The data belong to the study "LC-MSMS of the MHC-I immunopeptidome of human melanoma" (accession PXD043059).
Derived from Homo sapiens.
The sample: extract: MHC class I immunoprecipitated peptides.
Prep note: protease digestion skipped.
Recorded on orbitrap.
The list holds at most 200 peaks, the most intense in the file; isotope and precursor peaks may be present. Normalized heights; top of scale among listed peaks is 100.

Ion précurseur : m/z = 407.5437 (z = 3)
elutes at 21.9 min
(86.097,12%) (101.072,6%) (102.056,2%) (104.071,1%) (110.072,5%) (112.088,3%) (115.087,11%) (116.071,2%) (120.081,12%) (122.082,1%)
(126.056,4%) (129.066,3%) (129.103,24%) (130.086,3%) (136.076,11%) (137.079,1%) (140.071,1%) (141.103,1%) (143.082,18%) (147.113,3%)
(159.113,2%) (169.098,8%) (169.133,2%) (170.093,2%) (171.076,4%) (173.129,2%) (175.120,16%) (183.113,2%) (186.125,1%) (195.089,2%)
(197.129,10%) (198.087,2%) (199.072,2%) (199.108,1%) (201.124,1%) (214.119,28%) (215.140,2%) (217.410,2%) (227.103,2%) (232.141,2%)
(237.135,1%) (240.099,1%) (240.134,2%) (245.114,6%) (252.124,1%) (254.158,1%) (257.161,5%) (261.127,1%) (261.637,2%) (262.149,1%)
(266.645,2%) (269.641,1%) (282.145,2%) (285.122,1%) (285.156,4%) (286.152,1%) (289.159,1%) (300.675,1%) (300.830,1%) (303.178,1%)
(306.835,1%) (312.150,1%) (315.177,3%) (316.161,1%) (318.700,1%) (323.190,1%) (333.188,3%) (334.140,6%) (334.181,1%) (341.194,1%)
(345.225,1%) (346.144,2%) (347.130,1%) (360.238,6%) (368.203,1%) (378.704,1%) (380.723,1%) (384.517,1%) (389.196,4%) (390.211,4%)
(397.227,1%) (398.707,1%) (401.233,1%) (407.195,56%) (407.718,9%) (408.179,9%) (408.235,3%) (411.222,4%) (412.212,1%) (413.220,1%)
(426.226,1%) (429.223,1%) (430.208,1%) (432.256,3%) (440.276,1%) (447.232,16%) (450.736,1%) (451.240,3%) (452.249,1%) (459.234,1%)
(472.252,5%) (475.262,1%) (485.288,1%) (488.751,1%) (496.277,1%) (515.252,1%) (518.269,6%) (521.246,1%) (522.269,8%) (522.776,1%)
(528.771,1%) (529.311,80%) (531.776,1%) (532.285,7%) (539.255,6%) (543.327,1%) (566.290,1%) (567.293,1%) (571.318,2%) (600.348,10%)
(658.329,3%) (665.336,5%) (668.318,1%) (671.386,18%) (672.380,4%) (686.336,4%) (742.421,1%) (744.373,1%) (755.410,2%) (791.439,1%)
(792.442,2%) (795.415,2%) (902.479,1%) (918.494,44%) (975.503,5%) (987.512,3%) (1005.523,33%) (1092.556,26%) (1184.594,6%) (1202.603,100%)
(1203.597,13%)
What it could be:
1. QSSPRFAGSQR - 99%
Chemical formula: C50H81N19O17; Monoisotopic mass: 1219.6058 Da; Matched intensity: 25%; Bond coverage: 10 of 10; Source protein: Protein NPAT (NPAT, Q14207); Stretches of unproven order: none
Assignments:
175.12 → y1 +R
303.18 → y2 +Q
390.21 → y3 +S
447.23 → y4 +G
518.27 → y5 +A
665.34 → y6 +F
411.22 → y7^2 +R
918.49 → y8 +P
306.84 → y8^3
1005.52 → y9 +S
1092.56 → y10 +S
286.15 → y2-17
429.22 → y4-18
430.21 → y4-17
451.24 → y8-17^2
987.51 → y9-18
198.09 → b2-18
199.07 → b2-17
285.12 → b3-18
539.26 → b5-17
269.64 → b5-18^2
101.07 → a1
341.19 → int SPR
401.23 → int PRF
112.09 → imm(R-17)
120.08 → imm(F)